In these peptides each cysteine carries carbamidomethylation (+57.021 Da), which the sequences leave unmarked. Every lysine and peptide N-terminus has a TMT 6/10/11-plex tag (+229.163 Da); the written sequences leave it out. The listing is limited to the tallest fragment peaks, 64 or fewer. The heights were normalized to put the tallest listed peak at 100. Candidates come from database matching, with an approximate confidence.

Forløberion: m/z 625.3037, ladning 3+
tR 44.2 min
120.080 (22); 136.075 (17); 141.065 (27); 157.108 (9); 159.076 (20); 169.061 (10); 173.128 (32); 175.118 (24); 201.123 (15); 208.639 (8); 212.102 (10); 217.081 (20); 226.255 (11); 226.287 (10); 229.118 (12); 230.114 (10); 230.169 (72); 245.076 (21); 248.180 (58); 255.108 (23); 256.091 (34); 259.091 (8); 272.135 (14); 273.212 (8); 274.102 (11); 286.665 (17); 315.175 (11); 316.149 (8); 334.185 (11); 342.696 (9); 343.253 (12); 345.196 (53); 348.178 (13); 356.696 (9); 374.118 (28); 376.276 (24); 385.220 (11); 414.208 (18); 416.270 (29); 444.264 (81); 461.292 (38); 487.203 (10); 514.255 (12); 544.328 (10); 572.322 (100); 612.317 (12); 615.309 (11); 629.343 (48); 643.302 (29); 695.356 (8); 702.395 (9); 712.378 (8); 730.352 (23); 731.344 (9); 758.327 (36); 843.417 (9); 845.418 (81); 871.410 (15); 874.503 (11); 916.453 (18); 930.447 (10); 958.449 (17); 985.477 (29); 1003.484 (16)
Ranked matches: {"DVQGTDASLDEELD(-h2o)R": "90%"}
Monoisotopic mass: 1872.8904 Da; Precursor mass error: -0.6 ppm; Bond coverage: 13 of 14; From protein: Stomatin-like protein 2, mitochondrial (STOML2, Q9UJZ1); Protein positions: 338-352; Measured neutral mass: 1872.889 Da; Residues the ladder does not order: T5-D6
Fragment matches:
| m/z | ion |
|---|---|
| 175.118 | y1+ |
| 272.135 | y2+ |
| 385.220 | y3+ |
| 514.255 | y4+ |
| 643.302 | y5+ |
| 758.327 | y6+ |
| 871.410 | y7+ |
| 958.449 | y8+ |
| 345.196 | b1+ |
| 444.264 | b2+ |
| 572.322 | b3+ |
| 629.343 | b4+ |
| 845.418 | b6+ |
| 916.453 | b7+ |
| 1003.484 | b8+ |
| 157.108 | y1-H2O+ |
| 255.108 | y2-NH3+ |
| 612.317 | b4-NH3+ |
| 712.378 | b5-H2O+ |
| 985.477 | b8-H2O+ |
| 416.270 | a2+ |
| 544.328 | a3+ |
| 141.065 | internal GT-H2O |
| 159.076 | internal GT |
| 173.128 | internal SL-CO |
| 201.123 | internal SL |
| 217.081 | internal TD |
| 229.118 | internal LD |
| 245.076 | internal DE |
| 256.091 | internal GTD-H2O |
| 259.091 | internal EE |
| 274.102 | internal GTD |
| 316.149 | internal SLD |
| 374.118 | internal DEE |
| 487.203 | internal LDEE |
| 230.169 | cleaved tag |

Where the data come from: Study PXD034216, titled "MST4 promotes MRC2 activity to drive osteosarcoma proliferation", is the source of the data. Sample: Homo sapiens. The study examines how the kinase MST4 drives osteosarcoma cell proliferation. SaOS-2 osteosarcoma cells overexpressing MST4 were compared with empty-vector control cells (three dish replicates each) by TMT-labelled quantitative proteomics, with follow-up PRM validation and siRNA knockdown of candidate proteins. The sample: strain: SaOS-2; material: osteosarcoma cells; tmt mix: MST4 overexpression and empty vector control, three replicates each. Enzyme: trypsin. The peptide ions were fragmented by HCD; the mass spectrometer was Orbitrap Fusion.